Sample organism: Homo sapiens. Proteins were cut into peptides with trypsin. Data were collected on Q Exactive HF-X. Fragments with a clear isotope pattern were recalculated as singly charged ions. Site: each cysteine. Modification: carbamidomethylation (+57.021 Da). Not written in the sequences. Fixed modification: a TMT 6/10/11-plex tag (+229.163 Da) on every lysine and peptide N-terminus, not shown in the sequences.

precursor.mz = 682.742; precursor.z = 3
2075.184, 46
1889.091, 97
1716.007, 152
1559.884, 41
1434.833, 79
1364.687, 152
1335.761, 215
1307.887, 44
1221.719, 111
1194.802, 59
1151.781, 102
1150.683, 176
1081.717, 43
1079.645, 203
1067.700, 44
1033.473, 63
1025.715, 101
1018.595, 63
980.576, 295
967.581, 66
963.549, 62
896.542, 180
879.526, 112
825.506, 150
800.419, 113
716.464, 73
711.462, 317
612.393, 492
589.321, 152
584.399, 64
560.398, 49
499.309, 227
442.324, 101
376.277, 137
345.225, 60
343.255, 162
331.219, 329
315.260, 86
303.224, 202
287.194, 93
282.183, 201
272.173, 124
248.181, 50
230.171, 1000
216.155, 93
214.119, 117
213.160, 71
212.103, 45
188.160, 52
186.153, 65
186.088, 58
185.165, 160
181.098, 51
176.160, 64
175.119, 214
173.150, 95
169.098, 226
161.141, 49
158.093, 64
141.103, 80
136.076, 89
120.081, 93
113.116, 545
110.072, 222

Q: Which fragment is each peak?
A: 175.119 y(1); 272.173 y(2); 716.464 y(4); 879.526 y(5); 980.576 y(6); 1079.645 y(7); 1150.683 y(8); 1221.719 y(9); 1335.761 y(10); 1434.833 y(11); 1716.007 y(14); 331.219 b(1); 499.309 b(3); 612.393 b(4); 711.462 b(5); 825.506 b(6); 896.542 b(7); 967.581 b(8); 158.093 y(1)-NH3; 963.549 y(6)-NH3; 303.224 a(1); 584.399 a(4); 141.103 int PA-CO; 169.098 int PA; 185.165 int LV-CO; 186.088 int NA; 213.160 int LV; 214.119 int VN; 282.183 int PAL; 136.076 imm Y; 230.171 whole tag

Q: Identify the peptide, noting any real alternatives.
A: TPALVNAAVTYSKPR
Probability correct: 0.99